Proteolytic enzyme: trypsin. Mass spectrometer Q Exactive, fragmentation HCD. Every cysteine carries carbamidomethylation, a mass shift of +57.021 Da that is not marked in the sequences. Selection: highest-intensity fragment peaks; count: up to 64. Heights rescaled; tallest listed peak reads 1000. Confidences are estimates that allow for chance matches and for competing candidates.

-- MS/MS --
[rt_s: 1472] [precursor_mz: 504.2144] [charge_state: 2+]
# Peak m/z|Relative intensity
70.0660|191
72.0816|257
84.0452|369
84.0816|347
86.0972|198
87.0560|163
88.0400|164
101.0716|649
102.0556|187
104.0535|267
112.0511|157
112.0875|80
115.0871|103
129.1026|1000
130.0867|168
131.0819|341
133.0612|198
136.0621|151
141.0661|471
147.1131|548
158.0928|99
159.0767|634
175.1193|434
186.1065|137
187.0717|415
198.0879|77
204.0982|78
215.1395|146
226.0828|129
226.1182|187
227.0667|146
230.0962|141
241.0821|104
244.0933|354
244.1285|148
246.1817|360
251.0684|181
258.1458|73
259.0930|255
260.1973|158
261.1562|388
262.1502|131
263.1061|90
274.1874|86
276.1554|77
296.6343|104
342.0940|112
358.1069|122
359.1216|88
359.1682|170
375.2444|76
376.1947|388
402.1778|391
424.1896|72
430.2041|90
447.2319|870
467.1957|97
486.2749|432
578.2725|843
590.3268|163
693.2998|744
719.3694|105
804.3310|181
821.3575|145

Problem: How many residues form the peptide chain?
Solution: The peptide has 9 residues.

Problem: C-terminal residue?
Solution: Arginine [R].

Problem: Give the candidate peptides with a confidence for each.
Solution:
* ADQDMANSR, probability 99%

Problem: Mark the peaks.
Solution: Q-NH3 immonium at 84.0452 | N immonium at 87.0560 | D immonium at 88.0400 | Q immonium at 101.0716 | M immonium at 104.0535 | R-NH3 immonium at 112.0875 | y1-NH3 at 158.0928 | a2 at 159.0767 | y1 at 175.1193 | b2 at 187.0717 | y2 at 262.1502 | internal DQD at 359.1216 | y3-NH3 at 359.1682 | y3 at 376.1947 | y7-H2O²⁺ at 402.1778 | y4-NH3 at 430.2041 | y4 at 447.2319 | y5 at 578.2725 | y6 at 693.2998 | y7-NH3 at 804.3310 | y7 at 821.3575

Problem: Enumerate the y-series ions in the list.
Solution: y1, y2, y3, y4, y5, y6 and y7.